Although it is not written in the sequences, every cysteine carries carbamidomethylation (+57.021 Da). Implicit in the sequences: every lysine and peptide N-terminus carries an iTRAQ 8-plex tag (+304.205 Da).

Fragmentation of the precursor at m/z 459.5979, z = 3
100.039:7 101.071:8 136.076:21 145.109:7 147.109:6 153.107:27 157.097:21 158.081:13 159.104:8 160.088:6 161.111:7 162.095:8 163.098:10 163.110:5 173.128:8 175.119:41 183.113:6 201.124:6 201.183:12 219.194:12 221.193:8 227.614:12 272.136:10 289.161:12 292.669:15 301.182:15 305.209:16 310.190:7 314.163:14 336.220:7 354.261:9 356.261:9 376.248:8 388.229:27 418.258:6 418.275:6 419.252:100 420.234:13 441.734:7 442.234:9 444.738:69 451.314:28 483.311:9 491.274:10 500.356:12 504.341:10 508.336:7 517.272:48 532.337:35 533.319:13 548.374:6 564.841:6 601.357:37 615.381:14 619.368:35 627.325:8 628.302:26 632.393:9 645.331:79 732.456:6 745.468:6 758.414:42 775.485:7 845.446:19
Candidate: NLSLQEVNR (secure, 99%)
Modified residues: only the fixed ones
Formula: C51[13C]7H101N18[15N]O19
Calculated monoisotopic mass: 1375.7726 Da
Mass error: -0.6 ppm
Matched intensity: 53%
Cleavages seen: 8 of 8
Source protein: Cell division protein FtsZ (PTTT1_LOCUS50652, A0A8J9TYS6)
Assigned peaks:
* 101.071 = imm Q
* 173.128 = internal LS-CO
* 175.119 = y1
* 183.113 = internal LS-H2O
* 201.124 = internal LS
* 272.136 = y2-NH3
* 289.161 = y2
* 314.163 = y5-H2O²⁺
* 388.229 = y3
* 419.252 = b1
* 504.341 = a2
* 517.272 = y4
* 532.337 = b2
* 601.357 = b3-H2O
* 619.368 = b3
* 627.325 = y5-H2O
* 628.302 = y5-NH3
* 645.331 = y5
* 732.456 = b4
* 758.414 = y6
* 845.446 = y7

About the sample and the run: The sample material stems from Phaeodactylum tricornutum. Sample conditions: material: cells. Enzyme: trypsin. Which instrument? LTQ Orbitrap Velos.